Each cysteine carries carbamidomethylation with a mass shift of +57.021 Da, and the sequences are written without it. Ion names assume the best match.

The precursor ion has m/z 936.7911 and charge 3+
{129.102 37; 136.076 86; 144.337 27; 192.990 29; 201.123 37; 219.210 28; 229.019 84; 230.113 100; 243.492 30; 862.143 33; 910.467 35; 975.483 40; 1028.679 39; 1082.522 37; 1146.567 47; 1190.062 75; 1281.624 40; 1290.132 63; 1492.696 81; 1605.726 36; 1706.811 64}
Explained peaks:
1492.70 → y12
1706.81 → y14 +TI
910.47 → y15²⁺ +I
1146.57 → y19²⁺
1190.06 → y20²⁺ +S
1290.13 → y22²⁺ +SL
230.11 → b2 +TQ
1281.62 → y22-NH3²⁺
201.12 → internal SL
Best candidate: TQSLSETLEITISEEEIKESQEER, very likely, 90%
PTMs: none; Molecular formula: C116H194N30O50; Share of listed intensity explained: 52%; Protein: Protein piccolo (PCLO, Q9Y6V0); Precursor neutral mass: 2807.351 Da; Residues whose order the peaks leave open: T1-Q2, S3-L4, E6-E9, T11-I12, S13-R24

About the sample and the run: Sample origin: Homo sapiens. The proteins underwent trypsin digestion. The mass spectrometer used was Orbitrap Eclipse, with HCD as the fragmentation method.